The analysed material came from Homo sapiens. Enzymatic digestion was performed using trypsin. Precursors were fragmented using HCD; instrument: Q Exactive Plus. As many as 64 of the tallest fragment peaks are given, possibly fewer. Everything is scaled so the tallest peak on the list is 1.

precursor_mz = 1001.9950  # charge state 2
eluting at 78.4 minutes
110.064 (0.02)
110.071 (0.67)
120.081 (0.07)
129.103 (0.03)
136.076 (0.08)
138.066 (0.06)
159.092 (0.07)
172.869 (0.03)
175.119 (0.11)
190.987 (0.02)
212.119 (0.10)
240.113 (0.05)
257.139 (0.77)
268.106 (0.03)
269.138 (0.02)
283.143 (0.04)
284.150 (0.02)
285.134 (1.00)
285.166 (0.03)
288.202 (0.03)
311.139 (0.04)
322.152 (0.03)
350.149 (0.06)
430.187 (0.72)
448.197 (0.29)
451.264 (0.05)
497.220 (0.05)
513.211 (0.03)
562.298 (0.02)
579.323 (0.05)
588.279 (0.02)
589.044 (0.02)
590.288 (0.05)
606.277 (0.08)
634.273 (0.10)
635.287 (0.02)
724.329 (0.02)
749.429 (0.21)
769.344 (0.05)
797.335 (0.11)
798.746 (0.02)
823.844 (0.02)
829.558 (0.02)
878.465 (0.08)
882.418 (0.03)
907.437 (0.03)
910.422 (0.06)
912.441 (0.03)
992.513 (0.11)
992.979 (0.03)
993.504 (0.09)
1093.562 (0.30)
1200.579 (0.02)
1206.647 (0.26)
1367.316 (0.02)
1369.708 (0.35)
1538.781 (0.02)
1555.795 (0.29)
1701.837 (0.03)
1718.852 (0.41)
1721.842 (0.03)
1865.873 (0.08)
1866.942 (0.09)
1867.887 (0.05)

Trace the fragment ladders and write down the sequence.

The 2+ precursor at m/z 1001.9950 corresponds to a neutral mass of 2001.975 Da.

The y ladder begins at 19.018 (water plus a proton) and is read from the C-terminus:
y1 175.119: +156.101 = R
y2 288.202: +113.083 = L/I
y3 451.264: +163.062 = Y
y4 579.323: +128.059 = Q
y6 749.429: +170.106 = a gap that could be A + V, or G + L/I
y7 878.465: +129.036 = E
y8 992.513: +114.048 = N
y9 1093.562: +101.049 = T
y10 1206.647: +113.085 = L/I
y11 1369.708: +163.061 = Y
y12 1555.795: +186.087 = W
y13 1718.852: +163.057 = Y
From the last y ion up to MH+: 284.13 = a gap that could be F + H

b ladder from the N-terminus, baseline proton = 1.007:
b2 285.134: +284.127 = a gap that could be F + H
b3 448.197: +163.063 = Y
b4 634.273: +186.076 = W
b5 797.335: +163.062 = Y
b6 910.422: +113.087 = L/I

Result: [gap 284.127]YWYLTNE[gap 170.106]QYLR, incomplete where a mass is shown. I and L are not distinguished.

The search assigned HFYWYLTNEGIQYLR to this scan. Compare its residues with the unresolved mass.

284.127 Da is HF, whose residues add up to 284.127.
170.106 Da is GI, whose residues add up to 170.106.
Whole peptide: calculated 2001.974 Da, measured 2001.975.

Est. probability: 99%
Matched peaks: 285.134 -> b2+; 257.139 -> a2+; 430.187 -> b3-H2O+; 110.071 -> imm. H; 1718.852 -> y13+; 1369.708 -> y11+; 1093.562 -> y9+; 448.197 -> b3+; 1555.795 -> y12+; 1206.647 -> y10+; 749.429 -> y6+; 175.119 -> y1+; 992.513 -> y8+; 797.335 -> b5+; 634.273 -> b4+; 878.465 -> y7+; 606.277 -> a4+; 136.076 -> imm. Y; 120.081 -> imm. F; 159.092 -> imm. W; 350.149 -> internal YW; 910.422 -> b6+; 579.323 -> y4+; 451.264 -> y3+; 769.344 -> a5+; 497.220 -> internal FYW; 283.143 -> internal FY-CO; 311.139 -> internal FY; 288.202 -> y2+; 1701.837 -> y13-NH3+; 513.211 -> internal YWY; 322.152 -> internal YW-CO; 992.979 -> p-H2O++; 562.298 -> y4-NH3+